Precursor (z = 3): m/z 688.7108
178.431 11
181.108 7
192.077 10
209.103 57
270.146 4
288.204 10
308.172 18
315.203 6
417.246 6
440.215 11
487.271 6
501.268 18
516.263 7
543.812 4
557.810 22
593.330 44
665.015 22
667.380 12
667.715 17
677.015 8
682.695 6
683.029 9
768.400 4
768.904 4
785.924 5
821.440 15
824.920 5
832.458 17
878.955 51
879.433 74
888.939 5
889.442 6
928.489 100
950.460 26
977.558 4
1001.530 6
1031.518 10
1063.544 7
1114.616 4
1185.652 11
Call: SSILKC(cam)VQSTKPSLM(ox)IQK (prob. 0.60) or something unlisted (prob. 0.40)
Neutral mass: 2063.111 Da
Ion assignments:
- b3-H2O, 270.146
- p-CH4SO^3, 667.380
- p-CH4SO^3 M+1, 667.715
- p-H2O^3, 682.695
- p-NH3^3, 683.029
- y13^2, 768.400
- y13^2 M+1, 768.904
- y7, 832.458

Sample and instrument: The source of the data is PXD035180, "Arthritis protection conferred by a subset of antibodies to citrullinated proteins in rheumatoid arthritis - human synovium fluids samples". The sample was obtained from Homo sapiens. Recorded for this sample: material: synovial fluid, immunoprecipitated; clinical group: rheumatoid arthritis. Protein digestion was performed with trypsin. The fragmentation method was HCD, and the measurements were made on Orbitrap Fusion Lumos.